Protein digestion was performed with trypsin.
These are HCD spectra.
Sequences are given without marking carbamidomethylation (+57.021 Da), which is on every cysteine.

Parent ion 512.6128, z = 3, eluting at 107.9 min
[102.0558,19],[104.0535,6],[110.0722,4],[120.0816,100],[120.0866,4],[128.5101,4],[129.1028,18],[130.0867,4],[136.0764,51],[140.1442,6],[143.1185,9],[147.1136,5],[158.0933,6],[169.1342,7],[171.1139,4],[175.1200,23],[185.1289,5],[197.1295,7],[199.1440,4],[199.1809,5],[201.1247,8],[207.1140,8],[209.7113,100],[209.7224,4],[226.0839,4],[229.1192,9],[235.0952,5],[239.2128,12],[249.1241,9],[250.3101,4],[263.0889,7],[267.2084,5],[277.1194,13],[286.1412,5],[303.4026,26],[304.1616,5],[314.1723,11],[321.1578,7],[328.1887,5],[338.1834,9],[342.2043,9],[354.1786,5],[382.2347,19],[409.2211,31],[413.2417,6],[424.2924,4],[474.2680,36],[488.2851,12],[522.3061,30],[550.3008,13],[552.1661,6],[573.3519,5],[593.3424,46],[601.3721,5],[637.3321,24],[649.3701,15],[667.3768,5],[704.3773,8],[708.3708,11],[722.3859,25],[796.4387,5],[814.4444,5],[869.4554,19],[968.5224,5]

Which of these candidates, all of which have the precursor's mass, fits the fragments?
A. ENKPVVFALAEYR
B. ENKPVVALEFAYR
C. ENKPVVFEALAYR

The answer is C. Looking at matched b and y ions, we get 7 for A, 6 for B and 10 for C.

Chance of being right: 99%
Assigned peaks: {"175.1200": "y1", "338.1834": "y2", "409.2211": "y3", "522.3061": "y4", "593.3424": "y5", "722.3859": "y6", "869.4554": "y7", "968.5224": "y8", "667.3768": "b6", "814.4444": "b7", "158.0933": "y1-NH3", "321.1578": "y2-NH3", "704.3773": "y6-H2O", "226.0839": "b2-H2O", "354.1786": "b3-H2O", "550.3008": "b5-H2O", "649.3701": "b6-H2O", "796.4387": "b7-H2O", "102.0558": "a1", "169.1342": "PV-CO internal", "185.1289": "AL internal", "197.1295": "PV internal", "199.1440": "VV internal", "249.1241": "FE-CO internal", "277.1194": "FE internal", "314.1723": "EAL internal", "424.2924": "KPVV internal", "120.0816": "immonium F", "136.0764": "immonium Y"}
Probable co-eluting peptide: MMECFEAYGLER (3+, m/z 512.55): b2 263.0889, y2 304.1616, y4 474.2680, b4 552.1661, y5 637.3321, y6 708.3708